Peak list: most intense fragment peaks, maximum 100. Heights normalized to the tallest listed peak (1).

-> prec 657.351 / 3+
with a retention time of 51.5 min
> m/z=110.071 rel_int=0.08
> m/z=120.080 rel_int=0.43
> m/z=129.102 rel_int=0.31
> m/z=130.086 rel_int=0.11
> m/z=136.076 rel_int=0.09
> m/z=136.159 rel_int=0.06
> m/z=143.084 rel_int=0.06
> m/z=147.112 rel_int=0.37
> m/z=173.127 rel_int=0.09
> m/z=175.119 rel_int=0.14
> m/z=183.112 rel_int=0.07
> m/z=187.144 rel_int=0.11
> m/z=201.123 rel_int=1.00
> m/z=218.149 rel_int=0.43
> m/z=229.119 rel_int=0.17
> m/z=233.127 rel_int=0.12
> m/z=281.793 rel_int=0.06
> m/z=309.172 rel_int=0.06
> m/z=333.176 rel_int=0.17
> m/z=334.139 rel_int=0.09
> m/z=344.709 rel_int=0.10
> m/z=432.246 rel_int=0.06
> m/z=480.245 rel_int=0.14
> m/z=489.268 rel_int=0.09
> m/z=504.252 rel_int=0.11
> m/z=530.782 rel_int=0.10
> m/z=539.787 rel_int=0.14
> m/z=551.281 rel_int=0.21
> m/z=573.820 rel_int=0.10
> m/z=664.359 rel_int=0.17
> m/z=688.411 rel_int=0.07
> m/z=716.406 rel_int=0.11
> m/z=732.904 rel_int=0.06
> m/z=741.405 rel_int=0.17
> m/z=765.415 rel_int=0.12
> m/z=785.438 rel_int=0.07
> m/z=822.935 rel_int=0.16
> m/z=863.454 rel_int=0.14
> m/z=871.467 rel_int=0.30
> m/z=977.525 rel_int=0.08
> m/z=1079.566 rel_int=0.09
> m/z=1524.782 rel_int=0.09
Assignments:
m/z 201.12: a2
m/z 120.08: imm(F)
m/z 218.15: y2
m/z 147.11: y1
m/z 129.10: y1-H2O
m/z 871.47: y15^2
m/z 551.28: y5
m/z 333.18: y3
m/z 229.12: b2
m/z 664.36: y6
m/z 741.41: y13^2
m/z 822.94: y14^2
m/z 480.25: y4
m/z 765.42: y7
m/z 716.41: int. PYSRIV
m/z 504.25: int. PYSR
m/z 130.09: y1-NH3
m/z 136.08: imm(Y)
m/z 334.14: int. AFD
m/z 732.90: y13-NH3^2
Proposed peptide: DLPYSRIVFNTLAFDAK (0.99)
Elemental formula: C92H140N22O26
Monoisotopic mass: 1969.0309 Da
Matched intensity: 70%
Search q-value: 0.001

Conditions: Peptides were generated by digestion with trypsin. Which instrument and fragmentation? Orbitrap Exploris 480 and HCD.